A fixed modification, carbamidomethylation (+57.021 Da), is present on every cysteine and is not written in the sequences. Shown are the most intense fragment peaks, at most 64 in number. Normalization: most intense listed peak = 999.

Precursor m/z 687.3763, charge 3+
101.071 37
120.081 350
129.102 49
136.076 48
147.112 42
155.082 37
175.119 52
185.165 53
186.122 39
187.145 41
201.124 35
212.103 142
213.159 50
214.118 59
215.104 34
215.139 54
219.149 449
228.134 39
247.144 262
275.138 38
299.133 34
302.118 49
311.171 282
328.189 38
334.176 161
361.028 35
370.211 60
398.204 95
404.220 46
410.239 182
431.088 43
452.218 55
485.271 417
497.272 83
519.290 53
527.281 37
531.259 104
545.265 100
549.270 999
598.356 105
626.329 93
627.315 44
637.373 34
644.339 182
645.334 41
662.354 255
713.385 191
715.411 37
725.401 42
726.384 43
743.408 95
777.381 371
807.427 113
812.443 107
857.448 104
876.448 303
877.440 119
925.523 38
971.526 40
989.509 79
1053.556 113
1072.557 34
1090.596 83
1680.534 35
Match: VFSPNVVNLTLVDLPGM(+15.99)TK
Chance of being right: 0.99
Runners-up: nothing close
Elemental formula: C93H154N22O28S
Precursor mass error: +2.3 ppm
Bond coverage: 11 of 18
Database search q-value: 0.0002
Protein match: Dynamin-1-like protein (Dnm1l, Q8K1M6)
Organism: Mus musculus
Residues whose order the peaks leave open: V1-F2, P4-V6, L9-L11, G16-T18
Ions assigned:
m/z 120.08: imm F
m/z 129.10: y1-H2O
m/z 147.11: y1
m/z 155.08: internal-PG
m/z 185.17: internal-LV-CO
m/z 186.12: internal-NV-CO
m/z 187.15: internal-LT-CO
m/z 212.10: internal-PN
m/z 213.16: internal-LV
m/z 214.12: internal-NV
m/z 215.10: internal-VD
m/z 215.14: internal-LT
m/z 219.15: a2
m/z 228.13: internal-NL
m/z 247.14: b2
m/z 275.14: y5^2
m/z 299.13: internal-SPN
m/z 302.12: internal-PGM(+15.99)
m/z 311.17: internal-PNV
m/z 328.19: internal-LVD
m/z 334.18: b3
m/z 398.20: internal-SPNV
m/z 410.24: internal-PNVV
m/z 452.22: y4
m/z 485.27: y5-CH4SO
m/z 531.26: y5-H2O
m/z 549.27: y5
m/z 598.36: y6-CH4SO
m/z 626.33: b6-H2O
m/z 627.32: b6-NH3
m/z 644.34: b6
m/z 662.35: y6
m/z 713.39: y7-CH4SO
m/z 715.41: a7
m/z 725.40: b7-H2O
m/z 726.38: b7-NH3
m/z 743.41: b7
m/z 777.38: y7
m/z 857.45: b8
m/z 876.45: y8
m/z 971.53: y9-H2O

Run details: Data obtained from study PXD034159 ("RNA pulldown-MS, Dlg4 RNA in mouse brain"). The specimen is from Mus musculus. Sample details: material: brain lysate; extract: RNA pulldown eluate (biotin elution). Proteolysis was carried out with trypsin. Measurements were performed with Q Exactive HF as the instrument.